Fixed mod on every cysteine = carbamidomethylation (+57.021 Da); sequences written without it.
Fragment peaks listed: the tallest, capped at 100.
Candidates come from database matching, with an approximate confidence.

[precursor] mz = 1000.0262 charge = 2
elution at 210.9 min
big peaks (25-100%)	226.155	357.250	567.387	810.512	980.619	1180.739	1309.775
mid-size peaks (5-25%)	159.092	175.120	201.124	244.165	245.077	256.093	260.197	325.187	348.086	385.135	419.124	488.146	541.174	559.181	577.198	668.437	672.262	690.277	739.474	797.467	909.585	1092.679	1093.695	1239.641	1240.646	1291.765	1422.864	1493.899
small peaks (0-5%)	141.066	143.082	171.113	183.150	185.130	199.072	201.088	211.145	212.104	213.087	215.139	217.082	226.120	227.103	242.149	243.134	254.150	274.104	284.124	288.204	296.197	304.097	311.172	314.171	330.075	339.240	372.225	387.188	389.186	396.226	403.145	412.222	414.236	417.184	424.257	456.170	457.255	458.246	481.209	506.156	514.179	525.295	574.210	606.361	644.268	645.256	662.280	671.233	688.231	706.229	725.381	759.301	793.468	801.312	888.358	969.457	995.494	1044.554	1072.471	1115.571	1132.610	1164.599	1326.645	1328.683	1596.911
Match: TDECAIESIAVAATPIPKL
Certainty: 99%
Competing matches: none close
Chemical formula: C87H147N21O30S | Intensity explained: 70% | Bonds covered: 14 of 18 | Organism: Homo sapiens | Observed mass: 1998.038 Da
Fragment ions:
y2	260.20
y3	357.25
y5	567.39
y6	668.44
y7	739.47
y8	810.51
y9	909.59
y10	980.62
y11	1093.70
y12	1180.74
y13	1309.78
y14	1422.86
y15	1493.90
b2	217.08
b4	506.16
b5	577.20
b6	690.28
y3-H2O	339.24
y13-H2O	1291.77
b2-H2O	199.07
b4-H2O	488.15
b5-H2O	559.18
b6-H2O	672.26
b7-H2O	801.31
b10-H2O	1072.47
a6	662.28
internal AA	143.08
internal AV	171.11
internal PI-CO	183.15
internal AI	185.13
internal SI	201.12
internal PI	211.15
internal IE-CO	215.14
internal PK	226.16
internal AVA	242.15
internal IE	243.13
internal DE	245.08
internal AIE	314.17

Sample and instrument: Taxon: Homo sapiens. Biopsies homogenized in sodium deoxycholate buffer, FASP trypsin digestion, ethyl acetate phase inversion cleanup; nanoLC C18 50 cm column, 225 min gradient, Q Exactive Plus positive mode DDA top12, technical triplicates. Conditions of this sample: material: colon mucosa biopsy (sigmoid); clinical group: ulcerative colitis (non-inflamed tissue); method: nanoLC C18, Q Exactive Plus, positive DDA, label-free. Fragmentation used: HCD.